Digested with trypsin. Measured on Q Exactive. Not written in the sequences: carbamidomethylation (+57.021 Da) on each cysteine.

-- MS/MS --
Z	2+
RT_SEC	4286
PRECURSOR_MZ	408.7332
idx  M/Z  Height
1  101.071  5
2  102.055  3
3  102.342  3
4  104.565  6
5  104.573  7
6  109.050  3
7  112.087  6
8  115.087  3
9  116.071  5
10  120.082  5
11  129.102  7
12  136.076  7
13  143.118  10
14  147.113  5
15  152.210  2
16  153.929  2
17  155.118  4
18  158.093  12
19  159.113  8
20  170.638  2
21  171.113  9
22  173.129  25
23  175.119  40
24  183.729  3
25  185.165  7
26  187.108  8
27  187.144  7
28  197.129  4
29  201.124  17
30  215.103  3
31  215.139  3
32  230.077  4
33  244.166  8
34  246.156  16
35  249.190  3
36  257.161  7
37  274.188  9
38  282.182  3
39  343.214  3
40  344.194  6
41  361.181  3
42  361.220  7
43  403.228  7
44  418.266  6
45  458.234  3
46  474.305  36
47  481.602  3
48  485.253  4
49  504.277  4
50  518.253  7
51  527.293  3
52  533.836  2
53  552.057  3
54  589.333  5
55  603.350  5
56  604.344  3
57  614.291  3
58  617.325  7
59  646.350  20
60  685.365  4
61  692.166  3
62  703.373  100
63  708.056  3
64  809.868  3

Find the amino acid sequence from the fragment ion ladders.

The neutral mass is 815.452 Da for the 2+ precursor at m/z 408.7332.

The y-ion series, read from the C-terminus, with a start of 19.018 (water plus a proton):
y1 175.119: +156.101 = R
y2 274.188: +99.069 = V
y3 361.220: +87.032 = S
y4 474.305: +113.085 = L/I
y5 589.333: +115.028 = D
y6 646.350: +57.017 = G
y7 703.373: +57.023 = G
The last y ion falls 113.09 short of MH+, which corresponds to L/I

IGGDLSVR is the matched peptide, and its calculated mass is 815.450 Da. The mass differences alone cannot distinguish L from I.

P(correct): 0.99
What each peak is:
112.087  imm(R-NH3)
143.118  a2
158.093  y1-NH3
159.113  internal-SV-CO
171.113  b2
173.129  internal-LS-CO
175.119  y1
187.108  internal-SV
201.124  internal-LS
230.077  internal-GGD
257.161  y2-NH3
274.188  y2
344.194  y3-NH3
361.220  y3
474.305  y4
589.333  y5
646.350  y6
685.365  y7-H2O
703.373  y7